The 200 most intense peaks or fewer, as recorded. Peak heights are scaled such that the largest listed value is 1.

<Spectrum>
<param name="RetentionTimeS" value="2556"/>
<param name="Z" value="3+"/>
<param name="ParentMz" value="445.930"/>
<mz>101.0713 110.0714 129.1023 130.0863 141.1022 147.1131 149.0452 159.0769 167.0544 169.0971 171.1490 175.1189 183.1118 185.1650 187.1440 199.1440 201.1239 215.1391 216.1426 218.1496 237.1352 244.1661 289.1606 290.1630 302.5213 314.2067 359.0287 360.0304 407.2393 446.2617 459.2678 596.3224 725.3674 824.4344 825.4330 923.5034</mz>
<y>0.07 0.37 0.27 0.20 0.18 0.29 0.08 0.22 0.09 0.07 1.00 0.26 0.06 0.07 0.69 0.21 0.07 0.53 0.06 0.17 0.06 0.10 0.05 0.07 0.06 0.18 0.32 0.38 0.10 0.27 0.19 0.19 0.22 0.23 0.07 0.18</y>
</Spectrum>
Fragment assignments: [(175.12, "y1+"), (289.16, "y2+"), (459.27, "y4+"), (596.32, "y5+"), (725.37, "y6+"), (824.43, "y7+"), (923.50, "y8+"), (199.14, "b2+"), (171.15, "a2+"), (183.11, "internal VT-H2O"), (187.14, "internal TL-CO"), (201.12, "internal VT"), (215.14, "internal TL"), (314.21, "internal VTL"), (110.07, "H immonium"), (216.14, "internal TL isotope"), (825.43, "y7+ isotope")]
Plausible peptides:
1. VVTLVVEHAVNR	99%
Modifications: none
Chemical formula: C59H102N18O17
Theoretical neutral mass: 1334.7670 Da
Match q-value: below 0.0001
Order not fixed by the main ion series: T3-L4, A9-V10

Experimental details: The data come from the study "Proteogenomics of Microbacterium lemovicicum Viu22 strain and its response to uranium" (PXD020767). The material is from Microbacterium sp. LEw-1055. The sample was digested using trypsin. Mass spectrometer: Q Exactive HF.